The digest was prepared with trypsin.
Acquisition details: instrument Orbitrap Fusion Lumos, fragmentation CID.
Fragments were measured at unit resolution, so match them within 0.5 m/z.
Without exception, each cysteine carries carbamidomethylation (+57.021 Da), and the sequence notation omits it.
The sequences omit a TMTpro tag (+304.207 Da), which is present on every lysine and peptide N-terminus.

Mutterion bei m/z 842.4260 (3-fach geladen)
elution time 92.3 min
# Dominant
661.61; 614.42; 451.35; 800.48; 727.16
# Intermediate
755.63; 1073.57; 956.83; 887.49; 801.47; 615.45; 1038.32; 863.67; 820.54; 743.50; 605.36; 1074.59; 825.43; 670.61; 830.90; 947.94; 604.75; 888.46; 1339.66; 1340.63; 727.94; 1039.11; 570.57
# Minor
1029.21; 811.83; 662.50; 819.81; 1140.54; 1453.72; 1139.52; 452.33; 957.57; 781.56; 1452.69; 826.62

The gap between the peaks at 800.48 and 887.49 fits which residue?
The residue matching the gap of 87.01 is serine (S), residue mass 87.03.

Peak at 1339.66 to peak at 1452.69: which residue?
The interval measures 113.03 and matches leucine or isoleucine (L/I), residue mass 113.08.

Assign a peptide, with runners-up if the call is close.
DTEMGTEASILGESGEYK
How sure: 99%

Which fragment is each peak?
451.35 y(1)+ | 614.42 y(2)+ | 743.50 y(3)+ | 800.48 y(4)+ | 887.49 y(5)+ | 1073.57 y(7)+ | 1139.52 b(8)+ | 1339.66 b(10)+ | 670.61 b(10)++ | 1452.69 b(11)+ | 727.16 b(11)++ | 755.63 b(12)++ | 819.81 b(13)++ | 863.67 b(14)++ | 956.83 b(16)++ | 1038.32 b(17)++ | 604.75 b(9)-H2O++ | 661.61 b(10)-H2O++ | 1029.21 b(17)-H2O++ | 947.94 b(16)-H2O++ or b(16)-NH3++ | 452.33 y(1)+ 13C | 615.45 y(2)+ 13C | 801.47 y(4)+ 13C | 888.46 y(5)+ 13C | 1074.59 y(7)+ 13C | 1340.63 b(10)+ 13C | 1453.72 b(11)+ 13C